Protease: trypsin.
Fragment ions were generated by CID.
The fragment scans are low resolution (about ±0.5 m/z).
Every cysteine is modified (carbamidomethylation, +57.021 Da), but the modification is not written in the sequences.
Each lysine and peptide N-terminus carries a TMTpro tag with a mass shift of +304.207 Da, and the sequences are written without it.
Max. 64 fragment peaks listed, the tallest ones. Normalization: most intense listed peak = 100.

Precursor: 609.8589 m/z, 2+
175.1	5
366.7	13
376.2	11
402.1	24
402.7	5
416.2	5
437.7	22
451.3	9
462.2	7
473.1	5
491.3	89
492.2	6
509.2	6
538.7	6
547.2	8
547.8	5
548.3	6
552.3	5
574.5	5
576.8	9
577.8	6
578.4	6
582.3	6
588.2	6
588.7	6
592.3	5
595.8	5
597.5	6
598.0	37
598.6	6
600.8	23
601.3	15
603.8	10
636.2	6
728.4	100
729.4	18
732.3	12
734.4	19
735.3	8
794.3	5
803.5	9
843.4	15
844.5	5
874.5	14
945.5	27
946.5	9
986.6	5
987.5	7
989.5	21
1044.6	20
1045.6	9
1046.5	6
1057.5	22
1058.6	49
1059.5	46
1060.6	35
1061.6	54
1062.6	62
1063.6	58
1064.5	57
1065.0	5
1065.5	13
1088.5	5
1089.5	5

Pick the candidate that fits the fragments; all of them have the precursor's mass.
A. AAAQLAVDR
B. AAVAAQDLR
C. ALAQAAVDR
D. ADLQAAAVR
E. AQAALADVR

It is D, ADLQAAAVR.

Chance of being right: 99%
Identified fragments:
y_1 175.1
b_1 376.2
y_4 416.2
b_2 491.3
b_2 13C 492.2
p-H2O++ 600.8
y_7 728.4
y_7 13C 729.4
b_4 732.3
b_5 803.5
y_8 843.4
y_8 13C 844.5
b_6 874.5
b_7 945.5
b_7 13C 946.5
b_8 1044.6
b_8 13C 1045.6